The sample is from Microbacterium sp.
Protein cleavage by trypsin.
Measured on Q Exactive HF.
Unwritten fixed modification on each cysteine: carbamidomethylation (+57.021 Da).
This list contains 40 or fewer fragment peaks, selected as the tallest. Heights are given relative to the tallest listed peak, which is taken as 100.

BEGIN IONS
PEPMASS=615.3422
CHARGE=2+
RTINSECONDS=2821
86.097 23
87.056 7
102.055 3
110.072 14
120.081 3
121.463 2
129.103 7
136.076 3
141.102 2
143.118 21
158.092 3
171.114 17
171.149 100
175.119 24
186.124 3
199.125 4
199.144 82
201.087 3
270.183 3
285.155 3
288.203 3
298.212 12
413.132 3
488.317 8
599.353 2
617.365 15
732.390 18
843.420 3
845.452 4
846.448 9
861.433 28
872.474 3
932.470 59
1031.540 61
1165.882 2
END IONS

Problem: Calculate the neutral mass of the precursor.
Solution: 1228.670 Da, calculated as (m/z − 1.00728) × 2.

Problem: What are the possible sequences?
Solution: VVVAEDESLIR
Certainty: 99%
Next best: -

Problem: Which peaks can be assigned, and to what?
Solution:
86.097 imm L/I
102.055 imm E
143.118 VA-CO internal
158.092 y1-NH3
171.114 VA internal
171.149 a2
175.119 y1
199.144 b2
201.087 AE internal
270.183 VVA internal
288.203 y2
298.212 b3
488.317 y4
599.353 y5-H2O
617.365 y5
732.390 y6
843.420 y7-H2O
861.433 y7
932.470 y8
1031.540 y9

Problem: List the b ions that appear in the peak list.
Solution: b2 and b3.

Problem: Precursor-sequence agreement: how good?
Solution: Theory gives m/z 615.3404; the error is then +2.9 ppm.

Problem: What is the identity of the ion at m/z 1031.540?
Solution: That's y9 at m/z 1031.540, in other words the last 9 residues (VAEDESLIR), charge 1+.